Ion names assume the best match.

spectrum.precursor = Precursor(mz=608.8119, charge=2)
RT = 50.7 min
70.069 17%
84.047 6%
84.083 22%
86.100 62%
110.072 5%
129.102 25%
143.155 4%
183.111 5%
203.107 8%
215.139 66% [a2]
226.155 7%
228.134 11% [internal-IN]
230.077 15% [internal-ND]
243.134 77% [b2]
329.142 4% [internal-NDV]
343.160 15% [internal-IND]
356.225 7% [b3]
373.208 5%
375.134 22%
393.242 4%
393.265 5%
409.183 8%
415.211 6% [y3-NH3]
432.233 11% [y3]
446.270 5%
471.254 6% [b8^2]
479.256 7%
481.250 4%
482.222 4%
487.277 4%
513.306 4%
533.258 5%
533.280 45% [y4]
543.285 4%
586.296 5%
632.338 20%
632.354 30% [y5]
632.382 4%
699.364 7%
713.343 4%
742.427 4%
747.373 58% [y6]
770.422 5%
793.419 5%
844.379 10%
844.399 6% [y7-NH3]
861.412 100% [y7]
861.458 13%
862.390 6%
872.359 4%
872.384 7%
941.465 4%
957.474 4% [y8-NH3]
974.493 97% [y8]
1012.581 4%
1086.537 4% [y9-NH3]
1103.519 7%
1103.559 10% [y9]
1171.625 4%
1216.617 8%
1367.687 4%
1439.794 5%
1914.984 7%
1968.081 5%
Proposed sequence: LEINDVTRAW
Confidence in the match: probable, 90%
Modified residues: none
Molecular formula: C54H85N15O17
Error: -12.8 ppm
Cleavages seen: 8 of 9
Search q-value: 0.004
Species: Homo sapiens
Residues the ladder does not order: A9-W10

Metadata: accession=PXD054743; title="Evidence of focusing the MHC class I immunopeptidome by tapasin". The sample derives from Homo sapiens. The samples were not digested with a protease. The data come from TripleTOF 5600.